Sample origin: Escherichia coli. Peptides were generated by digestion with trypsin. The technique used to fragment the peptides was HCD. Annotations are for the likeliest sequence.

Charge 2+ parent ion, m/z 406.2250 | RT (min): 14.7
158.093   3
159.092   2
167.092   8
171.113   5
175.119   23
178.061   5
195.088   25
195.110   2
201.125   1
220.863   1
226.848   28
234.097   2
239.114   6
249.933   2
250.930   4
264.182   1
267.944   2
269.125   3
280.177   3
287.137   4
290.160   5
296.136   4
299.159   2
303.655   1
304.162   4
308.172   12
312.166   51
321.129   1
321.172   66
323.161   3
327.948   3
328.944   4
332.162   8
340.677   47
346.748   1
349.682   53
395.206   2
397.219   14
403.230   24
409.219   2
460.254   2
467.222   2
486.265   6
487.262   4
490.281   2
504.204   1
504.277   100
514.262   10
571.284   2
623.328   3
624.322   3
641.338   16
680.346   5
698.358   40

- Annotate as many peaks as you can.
  y1-NH3 at 158.093; int. GH-CO at 167.092; b2 at 171.113; y1 at 175.119; int. GH at 195.088; int. TV at 201.125; int. HT at 239.114; a3 at 280.177; y2-NH3 at 287.137; b3-H2O at 290.160; int. GHT at 296.136; y2 at 304.162; b3 at 308.172; y5-H2O²⁺ at 312.166; y5²⁺ at 321.172; y6-H2O²⁺ at 340.677; y6²⁺ at 349.682; int. GHTV at 395.206; p-H2O²⁺ at 397.219; y3 at 403.230; b4 at 409.219; int. HTVE at 467.222; y4-H2O at 486.265; b5-H2O at 490.281; y4 at 504.277; y5-H2O at 623.328; y5 at 641.338; y6-H2O at 680.346; y6 at 698.358

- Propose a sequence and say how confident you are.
  IGHTVER
Assignment confidence: 99%
Other contenders: none found

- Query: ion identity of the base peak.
  The ion y4 accounts for m/z 504.277: the last 4 residues (TVER), charge 1+.

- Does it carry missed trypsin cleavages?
  No, none.